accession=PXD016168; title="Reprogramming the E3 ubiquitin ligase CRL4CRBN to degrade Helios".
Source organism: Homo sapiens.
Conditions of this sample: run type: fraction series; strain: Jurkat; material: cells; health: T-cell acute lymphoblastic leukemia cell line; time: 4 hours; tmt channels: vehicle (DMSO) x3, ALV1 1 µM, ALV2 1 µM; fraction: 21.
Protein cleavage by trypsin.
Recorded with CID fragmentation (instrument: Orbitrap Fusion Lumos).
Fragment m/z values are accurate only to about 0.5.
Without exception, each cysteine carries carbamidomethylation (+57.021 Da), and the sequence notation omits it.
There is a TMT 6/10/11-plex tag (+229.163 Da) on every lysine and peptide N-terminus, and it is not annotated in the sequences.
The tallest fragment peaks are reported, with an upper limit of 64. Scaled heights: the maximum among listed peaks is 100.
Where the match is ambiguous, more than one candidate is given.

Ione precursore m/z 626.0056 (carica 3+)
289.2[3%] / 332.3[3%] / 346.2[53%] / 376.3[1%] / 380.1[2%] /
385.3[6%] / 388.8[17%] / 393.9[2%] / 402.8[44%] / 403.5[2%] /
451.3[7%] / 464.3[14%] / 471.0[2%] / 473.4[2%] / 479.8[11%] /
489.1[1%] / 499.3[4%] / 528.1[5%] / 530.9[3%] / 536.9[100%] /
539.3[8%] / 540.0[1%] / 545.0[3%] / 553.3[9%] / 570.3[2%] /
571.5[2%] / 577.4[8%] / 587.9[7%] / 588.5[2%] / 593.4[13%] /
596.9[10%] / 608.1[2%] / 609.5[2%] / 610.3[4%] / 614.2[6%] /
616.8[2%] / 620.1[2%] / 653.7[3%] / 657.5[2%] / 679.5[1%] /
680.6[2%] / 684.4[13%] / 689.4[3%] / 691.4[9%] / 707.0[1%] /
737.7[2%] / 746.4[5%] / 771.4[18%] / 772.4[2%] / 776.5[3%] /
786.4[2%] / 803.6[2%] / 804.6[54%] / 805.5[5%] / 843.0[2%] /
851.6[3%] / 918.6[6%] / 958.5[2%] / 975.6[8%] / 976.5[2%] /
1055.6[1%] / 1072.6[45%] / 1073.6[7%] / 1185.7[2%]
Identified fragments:
y3 +PLR 385.3
y4 +N 499.3
y6 +GQ 684.4
y7 +S 771.4
y8 +F 918.6
y9 +G 975.6
y10 +P 1072.6
y10++ 536.9
y11 +L 1185.7
y11++ 593.4
b2 +D(-h2o)H 464.3
b3 +I 577.4
b3++ 289.2
b4 +N 691.4
b4++ 346.2
b5 +L 804.6
b5++ 402.8
b7 +PG 958.5
b8++ +F 553.3
b9++ +S 596.9
b11++ +GQ 689.4
b12++ +N 746.4
b14++ +PL 851.6
y5-NH3 610.3
b9-H2O++ 587.9
a5 776.5
y7 isotope 772.4
b5 isotope 805.5
y9 isotope 976.5
y10 isotope 1073.6
Call: D(-h2o)HINLPGFSGQNPLR (90%)
PTMs: dehydration on D1 | Mass error: -0.2 ppm | Organism: Homo sapiens | Measured neutral mass: 1874.995 Da